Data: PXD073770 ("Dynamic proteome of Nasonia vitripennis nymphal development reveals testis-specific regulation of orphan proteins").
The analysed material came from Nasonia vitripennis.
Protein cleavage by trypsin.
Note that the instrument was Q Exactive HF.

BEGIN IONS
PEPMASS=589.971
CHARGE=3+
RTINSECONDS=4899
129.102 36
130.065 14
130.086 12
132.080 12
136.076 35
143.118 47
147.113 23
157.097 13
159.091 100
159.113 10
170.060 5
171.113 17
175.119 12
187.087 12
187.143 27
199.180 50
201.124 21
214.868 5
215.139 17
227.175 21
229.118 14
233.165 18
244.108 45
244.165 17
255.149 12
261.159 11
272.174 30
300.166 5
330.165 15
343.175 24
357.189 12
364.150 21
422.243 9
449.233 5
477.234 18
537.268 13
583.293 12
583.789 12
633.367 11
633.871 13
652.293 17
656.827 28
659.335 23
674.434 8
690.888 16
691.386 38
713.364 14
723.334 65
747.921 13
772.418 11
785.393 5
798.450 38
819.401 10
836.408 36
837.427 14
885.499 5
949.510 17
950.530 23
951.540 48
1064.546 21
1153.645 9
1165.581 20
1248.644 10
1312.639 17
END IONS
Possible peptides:
1) VGWIFTDLIADDM[Oxidation]KK: 0.99
PTMs: oxidation on M13 | Elemental formula: C81H126N18O24S | Calculated mass: 1766.8913 Da | Matched intensity: 47% | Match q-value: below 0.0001 | Measured neutral mass: 1766.891 Da
Fragment ions:
129.102  a_2
130.086  y_1-NH3
147.113  y_1
157.097  b_2
159.091  W immonium
330.165  internal TDL
343.175  b_3
357.189  internal GWI
364.150  internal FTD
422.243  y_3
477.234  internal IFTD
537.268  y_4
583.293  y_10++
583.789  y_10++ 13C
652.293  y_5
656.827  y_11++
659.335  y_6-CH4SO
713.364  y_12++
723.334  y_6
772.418  y_7-CH4SO
819.401  b_7
836.408  y_7
885.499  y_8-CH4SO
949.510  y_8
1064.546  y_9
1165.581  y_10
1248.644  y_11-CH4SO
1312.639  y_11